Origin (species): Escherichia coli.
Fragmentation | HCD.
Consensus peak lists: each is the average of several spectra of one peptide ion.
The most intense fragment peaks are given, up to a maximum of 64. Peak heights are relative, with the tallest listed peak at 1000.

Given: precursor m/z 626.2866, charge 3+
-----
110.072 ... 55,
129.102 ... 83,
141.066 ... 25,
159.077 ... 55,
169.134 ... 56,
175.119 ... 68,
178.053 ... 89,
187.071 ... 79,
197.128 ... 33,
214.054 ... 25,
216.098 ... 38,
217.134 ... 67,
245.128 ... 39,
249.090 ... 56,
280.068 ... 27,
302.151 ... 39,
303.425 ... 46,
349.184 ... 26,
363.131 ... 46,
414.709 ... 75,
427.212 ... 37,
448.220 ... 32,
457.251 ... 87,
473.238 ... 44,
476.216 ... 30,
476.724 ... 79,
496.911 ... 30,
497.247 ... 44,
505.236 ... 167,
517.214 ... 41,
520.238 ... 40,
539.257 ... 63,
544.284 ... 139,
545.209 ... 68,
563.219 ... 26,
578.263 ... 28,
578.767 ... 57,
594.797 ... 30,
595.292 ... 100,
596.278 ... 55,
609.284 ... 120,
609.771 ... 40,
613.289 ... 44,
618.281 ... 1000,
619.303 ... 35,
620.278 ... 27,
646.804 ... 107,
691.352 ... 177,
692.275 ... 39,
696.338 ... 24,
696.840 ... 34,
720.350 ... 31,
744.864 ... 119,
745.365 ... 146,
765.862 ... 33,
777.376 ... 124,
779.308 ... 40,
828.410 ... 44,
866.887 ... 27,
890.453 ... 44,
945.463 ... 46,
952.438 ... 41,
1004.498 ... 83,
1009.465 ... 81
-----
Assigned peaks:
| m/z | ion |
|---|---|
| 175.119 | y1 +R |
| 596.278 | y10^2 |
| 646.804 | y11^2 +T |
| 696.338 | y12^2 +V |
| 744.864 | y13^2 +P |
| 187.071 | b2 +GE |
| 159.077 | a2 |
| 620.278 | precursor-H2O^3 |
| 696.840 | y12^2+i |
| 745.365 | y13^2+i |
Leading candidate: GESN[Deamidated]PVTGNTC[Carbamidomethyl]DNVKQR
ID confidence: 0.90
Modified residues: deamidation on N4 and carbamidomethylation on C11; Chemical formula: C73H121N25O31S; Calculated mass: 1875.8381 Da; Share of listed intensity explained: 15%; Cleavages seen: 6 of 16; From protein: Outer membrane protein A (ompA, P0A910); Protein positions: 301-317; Species: Escherichia coli; Residues whose order the peaks leave open: G1-E2, S3-N4, G8-Q16